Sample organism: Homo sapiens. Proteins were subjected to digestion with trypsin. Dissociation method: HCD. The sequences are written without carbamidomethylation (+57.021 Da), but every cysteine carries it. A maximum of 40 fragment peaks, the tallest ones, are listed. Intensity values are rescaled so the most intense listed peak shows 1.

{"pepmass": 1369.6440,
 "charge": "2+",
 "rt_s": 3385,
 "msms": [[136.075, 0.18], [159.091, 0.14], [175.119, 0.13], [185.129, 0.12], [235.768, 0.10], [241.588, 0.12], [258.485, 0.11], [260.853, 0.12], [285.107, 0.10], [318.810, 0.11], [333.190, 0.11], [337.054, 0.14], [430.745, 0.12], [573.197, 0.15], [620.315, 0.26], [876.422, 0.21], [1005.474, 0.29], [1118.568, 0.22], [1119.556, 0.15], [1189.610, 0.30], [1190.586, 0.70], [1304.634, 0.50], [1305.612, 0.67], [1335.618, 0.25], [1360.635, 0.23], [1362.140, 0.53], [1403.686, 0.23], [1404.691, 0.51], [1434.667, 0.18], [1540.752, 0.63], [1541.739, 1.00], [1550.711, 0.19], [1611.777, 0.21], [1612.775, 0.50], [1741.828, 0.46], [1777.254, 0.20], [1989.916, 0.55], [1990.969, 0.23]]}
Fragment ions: immonium Y at 136.08, immonium W at 159.09, y1 at 175.12, b2 at 185.13, y3 at 333.19, y5 at 620.32, y7 at 876.42, y8 at 1005.47, y9 at 1118.57, y10 at 1189.61, y11 at 1304.63, b11 at 1335.62, precursor-H2O^2+ at 1360.64, y12 at 1403.69, b12 at 1434.67, y13 at 1540.75, y14 at 1611.78
Best match: LAYSWEFTEAHVDAIEQQWTGTR [high]
Modified residues: none; Chemical formula: C124H176N32O39; Precursor mass error: -1.4 ppm; Explained intensity: 38%; Bonds covered: 12 of 22; From protein: Ankyrin repeat and death domain-containing protein 1A (ANKDD1A, Q495B1); Residues: 431-453; Measured neutral mass: 2737.273 Da; Order not fixed by the main ion series: L1-A2, Y3-E9, W19-T20, G21-T22